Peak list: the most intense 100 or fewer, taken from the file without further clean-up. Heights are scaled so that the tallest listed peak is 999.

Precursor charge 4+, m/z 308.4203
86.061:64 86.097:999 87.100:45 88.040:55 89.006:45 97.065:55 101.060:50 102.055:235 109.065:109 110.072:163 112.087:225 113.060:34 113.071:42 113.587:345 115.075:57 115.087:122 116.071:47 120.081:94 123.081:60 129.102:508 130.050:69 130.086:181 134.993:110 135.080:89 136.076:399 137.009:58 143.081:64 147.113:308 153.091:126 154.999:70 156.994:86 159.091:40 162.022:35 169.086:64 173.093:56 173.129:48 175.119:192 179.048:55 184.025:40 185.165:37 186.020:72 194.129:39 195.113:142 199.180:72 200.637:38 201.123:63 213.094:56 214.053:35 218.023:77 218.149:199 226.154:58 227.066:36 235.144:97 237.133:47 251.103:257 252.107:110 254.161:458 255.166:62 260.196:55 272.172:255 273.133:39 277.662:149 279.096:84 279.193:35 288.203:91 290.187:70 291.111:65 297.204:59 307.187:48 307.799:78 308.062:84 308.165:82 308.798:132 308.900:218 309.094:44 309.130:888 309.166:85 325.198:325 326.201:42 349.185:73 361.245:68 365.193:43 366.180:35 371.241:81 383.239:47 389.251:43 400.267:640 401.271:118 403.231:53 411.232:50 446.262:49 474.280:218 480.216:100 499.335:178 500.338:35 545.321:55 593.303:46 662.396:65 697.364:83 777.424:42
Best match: RPAEDYVPRK
Chance of being right: 99%
Elemental formula: C54H87N17O16 | Theoretical neutral mass: 1229.6517 Da | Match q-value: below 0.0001 | Measured neutral mass: 1229.652 Da | Stretches of unproven order: R1-P2, P8-R9
Peaks accounted for:
ion	m/z
Imm-D	88.04
Imm-E	102.06
Imm-R-17	112.09
y1-18	129.10
y1-17	130.09
Imm-Y	136.08
y1	147.11
y3^2	200.64
b2-17	237.13
b2	254.16
b2 iso1	255.17
a3	297.20
b3	325.20
b3 iso1	326.20
y3-17	383.24
y3	400.27
y3 iso1	401.27
y4	499.34
y4 iso1	500.34
y5	662.40
y6	777.42

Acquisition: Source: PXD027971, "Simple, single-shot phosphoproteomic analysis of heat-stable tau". Species listed for the study: Macaca mulatta and Rattus norvegicus. The sample: material: dorsolateral prefrontal cortex; time: 25.3 years of age; age group: aged; extract: heat-stable fraction, total lysate (unenriched). Protein cleavage by trypsin. What were the spectra measured on? Q Exactive.